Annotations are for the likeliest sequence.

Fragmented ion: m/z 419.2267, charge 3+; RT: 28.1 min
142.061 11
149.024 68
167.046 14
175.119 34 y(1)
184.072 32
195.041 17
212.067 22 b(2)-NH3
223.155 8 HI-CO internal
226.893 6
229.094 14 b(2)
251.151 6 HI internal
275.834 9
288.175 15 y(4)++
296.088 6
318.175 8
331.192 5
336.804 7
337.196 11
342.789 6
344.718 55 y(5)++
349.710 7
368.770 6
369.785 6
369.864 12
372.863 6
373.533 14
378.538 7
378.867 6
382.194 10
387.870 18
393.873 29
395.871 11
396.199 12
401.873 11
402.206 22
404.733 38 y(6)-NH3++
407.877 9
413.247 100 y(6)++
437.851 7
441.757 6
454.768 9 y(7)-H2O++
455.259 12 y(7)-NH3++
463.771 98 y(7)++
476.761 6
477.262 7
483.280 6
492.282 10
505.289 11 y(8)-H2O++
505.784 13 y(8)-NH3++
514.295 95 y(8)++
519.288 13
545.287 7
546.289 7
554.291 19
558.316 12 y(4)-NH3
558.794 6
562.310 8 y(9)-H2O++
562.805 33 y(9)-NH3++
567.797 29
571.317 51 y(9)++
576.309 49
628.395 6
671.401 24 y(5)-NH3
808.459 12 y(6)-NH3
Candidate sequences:
1) NNTTHIRPFR, 99%
Chemical formula: C54H86N20O15 | Calculated monoisotopic mass: 1254.6582 Da | Precursor mass error: +0.1 ppm | Cleavages seen: 7 of 9 | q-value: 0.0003 | From protein: HTH OST-type domain-containing protein (PBANKA_1115200, A0A509AM20) | Residues: 1106-1115 | Residues whose order the peaks leave open: R7-F9

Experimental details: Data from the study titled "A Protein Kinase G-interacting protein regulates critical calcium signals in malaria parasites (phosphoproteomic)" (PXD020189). The specimen is from Plasmodium berghei ANKA. The sample was digested using trypsin. Acquisition was done on Orbitrap Fusion Lumos.